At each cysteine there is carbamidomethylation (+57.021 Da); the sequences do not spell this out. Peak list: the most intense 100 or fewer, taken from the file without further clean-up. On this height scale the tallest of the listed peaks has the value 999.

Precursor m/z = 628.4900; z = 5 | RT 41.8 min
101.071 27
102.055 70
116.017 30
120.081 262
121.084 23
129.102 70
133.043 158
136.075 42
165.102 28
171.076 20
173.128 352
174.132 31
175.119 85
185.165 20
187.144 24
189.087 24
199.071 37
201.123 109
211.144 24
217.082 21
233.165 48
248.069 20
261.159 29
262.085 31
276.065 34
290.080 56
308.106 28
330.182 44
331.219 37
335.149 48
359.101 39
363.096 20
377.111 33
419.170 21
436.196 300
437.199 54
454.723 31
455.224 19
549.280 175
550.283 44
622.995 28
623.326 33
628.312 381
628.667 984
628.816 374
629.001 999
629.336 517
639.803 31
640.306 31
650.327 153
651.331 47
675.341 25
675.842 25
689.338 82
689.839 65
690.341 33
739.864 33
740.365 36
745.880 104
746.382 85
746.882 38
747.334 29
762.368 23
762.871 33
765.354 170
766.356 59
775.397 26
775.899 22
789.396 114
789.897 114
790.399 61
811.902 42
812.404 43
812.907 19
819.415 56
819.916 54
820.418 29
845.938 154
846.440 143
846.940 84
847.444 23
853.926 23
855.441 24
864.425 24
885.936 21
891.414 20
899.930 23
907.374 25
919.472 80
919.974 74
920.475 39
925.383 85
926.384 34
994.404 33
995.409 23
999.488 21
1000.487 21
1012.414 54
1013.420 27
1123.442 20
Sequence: TVYCNVHKHEPLVLFCESCDTLTCR [0.99]
Elemental formula: C133H208N38O42S4 | Mass error: -1.8 ppm | Protein match: Transcription intermediary factor 1-beta (TRIM28, Q13263) | Position in protein: 206-230 | Species: Homo sapiens | Observed mass: 3137.414 Da | Residues the ladder does not order: T1-V2, Y3-L12
Identified fragments:
* 175.119 = y1+
* 335.149 = y2+
* 436.196 = y3+
* 549.280 = y4+
* 650.327 = y5+
* 765.354 = y6+
* 925.383 = y7+
* 1012.414 = y8+
* 201.123 = b2+
* 739.864 = b12++
* 789.396 = b13++
* 845.938 = b14++
* 919.472 = b15++
* 999.488 = b16++
* 419.170 = y3-NH3+
* 907.374 = y7-H2O+
* 994.404 = y8-H2O+
* 1123.442 = y9-H2O+
* 173.128 = a2+
* 189.087 = internal-ES-CO
* 199.071 = internal-ES-H2O
* 211.144 = internal-PL
* 217.082 = internal-ES
* 233.165 = internal-LF-CO
* 248.069 = internal-SC
* 261.159 = internal-LF
* 262.085 = internal-TC
* 276.065 = internal-CD
* 290.080 = internal-CE
* 308.106 = internal-FC
* 359.101 = internal-CES-H2O
* 363.096 = internal-SCD
* 377.111 = internal-CES
* 102.055 = imm(E)
* 120.081 = imm(F)
* 133.043 = imm(C(cam))
* 136.075 = imm(Y)
* 121.084 = imm(F) isotope
* 174.132 = a2+ isotope
* 437.199 = y3+ isotope
* 550.283 = y4+ isotope
* 651.331 = y5+ isotope
* 740.365 = b12++ isotope
* 766.356 = y6+ isotope
* 789.897 = b13++ isotope
* 790.399 = b13++ 2nd isotope
* 846.440 = b14++ isotope
* 846.940 = b14++ 2nd isotope
* 847.444 = b14++ 3rd isotope
* 919.974 = b15++ isotope
* 920.475 = b15++ 2nd isotope
* 926.384 = y7+ isotope
* 995.409 = y8-H2O+ isotope
* 1013.420 = y8+ isotope

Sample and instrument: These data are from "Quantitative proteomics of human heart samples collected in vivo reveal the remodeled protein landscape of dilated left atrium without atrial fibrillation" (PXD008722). Species: Homo sapiens. The sample: material: right atrium biopsy; clinical group: mitral valve regurgitation; fraction: 11. The protease here was trypsin. Spectra were recorded on Q Exactive using HCD fragmentation.